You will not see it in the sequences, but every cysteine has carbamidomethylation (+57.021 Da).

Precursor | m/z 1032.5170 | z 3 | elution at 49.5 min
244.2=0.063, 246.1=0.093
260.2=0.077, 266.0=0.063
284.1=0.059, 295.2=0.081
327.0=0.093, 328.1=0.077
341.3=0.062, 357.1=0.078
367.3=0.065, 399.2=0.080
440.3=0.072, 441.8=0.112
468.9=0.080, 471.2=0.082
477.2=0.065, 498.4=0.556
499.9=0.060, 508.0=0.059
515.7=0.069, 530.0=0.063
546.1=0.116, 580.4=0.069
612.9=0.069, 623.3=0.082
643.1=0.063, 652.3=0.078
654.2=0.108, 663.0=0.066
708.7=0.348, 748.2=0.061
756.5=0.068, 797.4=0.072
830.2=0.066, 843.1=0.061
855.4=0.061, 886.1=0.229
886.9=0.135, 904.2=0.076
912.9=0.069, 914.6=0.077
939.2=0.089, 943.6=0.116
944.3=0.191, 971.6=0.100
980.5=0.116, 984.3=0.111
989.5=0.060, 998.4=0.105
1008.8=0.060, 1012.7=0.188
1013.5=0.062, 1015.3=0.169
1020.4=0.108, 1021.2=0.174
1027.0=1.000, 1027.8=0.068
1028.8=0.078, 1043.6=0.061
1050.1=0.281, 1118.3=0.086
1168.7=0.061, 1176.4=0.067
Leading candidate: QGYRENLHPDDLIEGYRELLADSVHR
Confidence in the match: high, 90%
Formula: C134H207N41O44; Calculated monoisotopic mass: 3094.5221 Da; Share of listed intensity explained: 27%; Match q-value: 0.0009; Source protein: Asparagine synthetase [glutamine-hydrolyzing] 2 (asnH, P42113); Position in protein: 237-262; Protein's organism: Bacillus subtilis; Measured neutral mass: 3094.529 Da
Fragment annotation: 295.2 -> y2-NH3; 399.2 -> y7++; 498.4 -> y4; 499.9 -> b8++; 708.7 -> y12++; 748.2 -> b6; 797.4 -> y7; 886.1 -> y15++; 943.6 -> y16++; 980.5 -> b8-H2O; 998.4 -> b8; 1020.4 -> b17-NH3++ or b17-H2O++; 1118.3 -> y19++

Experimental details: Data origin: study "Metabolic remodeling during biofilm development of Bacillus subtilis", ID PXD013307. Species sampled: Bacillus subtilis subsp. subtilis NCIB 3610 = ATCC 6051 = DSM 10. Sample details: strain: NCIB 3610; material: pellicle biofilm cells; time: 28 h. Proteins were cut into peptides with trypsin. The experiment used HCD for fragmentation. MS2 resolution: low (0.5 m/z tolerance).